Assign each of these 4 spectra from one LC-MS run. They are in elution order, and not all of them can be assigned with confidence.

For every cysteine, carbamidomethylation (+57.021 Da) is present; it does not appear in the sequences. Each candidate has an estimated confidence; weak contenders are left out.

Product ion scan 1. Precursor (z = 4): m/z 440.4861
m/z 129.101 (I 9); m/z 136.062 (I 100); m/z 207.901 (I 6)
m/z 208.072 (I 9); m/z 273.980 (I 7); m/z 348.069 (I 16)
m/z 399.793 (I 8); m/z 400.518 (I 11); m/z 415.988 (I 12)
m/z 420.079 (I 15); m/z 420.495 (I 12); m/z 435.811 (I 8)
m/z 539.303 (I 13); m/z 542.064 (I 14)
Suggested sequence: unidentified

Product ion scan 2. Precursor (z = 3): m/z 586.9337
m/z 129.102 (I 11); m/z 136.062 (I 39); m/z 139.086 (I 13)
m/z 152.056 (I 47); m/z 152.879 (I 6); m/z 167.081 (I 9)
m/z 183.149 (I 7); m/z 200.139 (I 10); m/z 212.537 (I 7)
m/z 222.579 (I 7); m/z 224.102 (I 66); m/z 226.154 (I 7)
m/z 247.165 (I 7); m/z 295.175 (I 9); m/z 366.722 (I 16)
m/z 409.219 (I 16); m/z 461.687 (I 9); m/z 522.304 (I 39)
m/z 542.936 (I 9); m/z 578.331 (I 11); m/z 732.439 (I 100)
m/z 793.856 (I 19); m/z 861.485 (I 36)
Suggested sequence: S[Phospho]PGPSS[Phospho]PKEPLLFSR
Certainty: strong, 90%
Other candidates: S[Phospho]PGPS[Phospho]SPKEPLLFSR, very weak, 5%
The peaks do not settle the modification site.
Peak assignments for the first candidate:
409.22  y_3
522.30  y_4
732.44  y_6
366.72  y_6++
861.49  y_7
578.33  y_10-H3PO4++
167.08  b_2-H3PO4
224.10  b_3-H3PO4
226.15  internal PK

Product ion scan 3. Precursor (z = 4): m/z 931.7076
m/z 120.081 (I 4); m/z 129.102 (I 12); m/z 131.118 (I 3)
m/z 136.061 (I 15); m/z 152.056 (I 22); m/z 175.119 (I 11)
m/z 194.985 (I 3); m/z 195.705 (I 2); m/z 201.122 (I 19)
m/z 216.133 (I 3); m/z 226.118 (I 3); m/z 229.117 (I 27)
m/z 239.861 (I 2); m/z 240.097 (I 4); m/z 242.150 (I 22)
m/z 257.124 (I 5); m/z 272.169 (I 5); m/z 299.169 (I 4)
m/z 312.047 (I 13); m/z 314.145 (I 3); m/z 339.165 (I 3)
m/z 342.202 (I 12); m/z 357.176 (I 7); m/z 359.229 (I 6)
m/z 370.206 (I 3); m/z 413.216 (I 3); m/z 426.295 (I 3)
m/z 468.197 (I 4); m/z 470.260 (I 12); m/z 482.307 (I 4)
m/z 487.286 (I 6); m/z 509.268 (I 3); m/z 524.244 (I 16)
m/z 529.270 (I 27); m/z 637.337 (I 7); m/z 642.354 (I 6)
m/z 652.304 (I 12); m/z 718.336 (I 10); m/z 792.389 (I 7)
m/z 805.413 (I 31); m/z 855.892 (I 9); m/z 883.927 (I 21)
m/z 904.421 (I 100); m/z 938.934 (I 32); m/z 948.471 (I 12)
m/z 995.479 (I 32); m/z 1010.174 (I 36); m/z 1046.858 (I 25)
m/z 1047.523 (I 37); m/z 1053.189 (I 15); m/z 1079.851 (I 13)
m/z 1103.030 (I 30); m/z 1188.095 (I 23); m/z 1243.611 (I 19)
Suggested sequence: LDLQQGQNLLQGLSKLS[Phospho]PSTSGPHSHDYLPQER
Certainty: strong, 90%
Peak assignments:
175.12  y_1
529.27  y_4
642.35  y_5
805.41  y_6
718.34  y_12++
855.89  y_15++
904.42  y_16++
229.12  b_2
342.20  b_3
470.26  b_4
938.93  y_17-H3PO4++
995.48  y_18-H3PO4++
1103.03  y_20-H3PO4++
1188.10  y_22-H3PO4++
201.12  a_2
216.13  internal SK
226.12  internal PQ
242.15  internal LQ
257.12  internal QQ
299.17  internal LQG
314.15  internal QQG
357.18  internal DLQ
370.21  internal LQQ
413.22  internal GQNL

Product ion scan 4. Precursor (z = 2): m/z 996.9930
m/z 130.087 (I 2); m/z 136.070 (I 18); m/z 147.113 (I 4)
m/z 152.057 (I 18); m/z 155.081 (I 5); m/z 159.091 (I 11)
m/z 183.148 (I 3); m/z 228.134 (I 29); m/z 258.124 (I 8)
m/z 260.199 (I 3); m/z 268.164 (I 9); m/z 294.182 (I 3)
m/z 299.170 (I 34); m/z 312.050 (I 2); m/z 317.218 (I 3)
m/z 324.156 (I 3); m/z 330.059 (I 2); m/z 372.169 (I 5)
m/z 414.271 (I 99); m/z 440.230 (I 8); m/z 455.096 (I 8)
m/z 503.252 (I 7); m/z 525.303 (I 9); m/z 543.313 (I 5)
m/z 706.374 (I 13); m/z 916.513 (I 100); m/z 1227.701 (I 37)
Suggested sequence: INAWNS[Phospho]PTLPIYEPGLK
Certainty: very strong, 99%
Peak assignments:
147.11  y_1
260.20  y_2
317.22  y_3
414.27  y_4
543.31  y_5
706.37  y_6
916.51  y_8
1227.70  y_11
228.13  b_2
299.17  b_3
130.09  y_1-NH3
525.30  y_5-H2O
155.08  internal PG
258.12  internal AW
268.16  internal PGL
372.17  internal NAW
503.25  internal PIYE
159.09  immonium W

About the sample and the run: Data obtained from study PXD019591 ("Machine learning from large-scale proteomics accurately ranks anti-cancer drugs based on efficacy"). The sample material stems from Homo sapiens. Sample details: material: cancer cell line. Cleaved with trypsin. Spectra were acquired on Q Exactive Plus.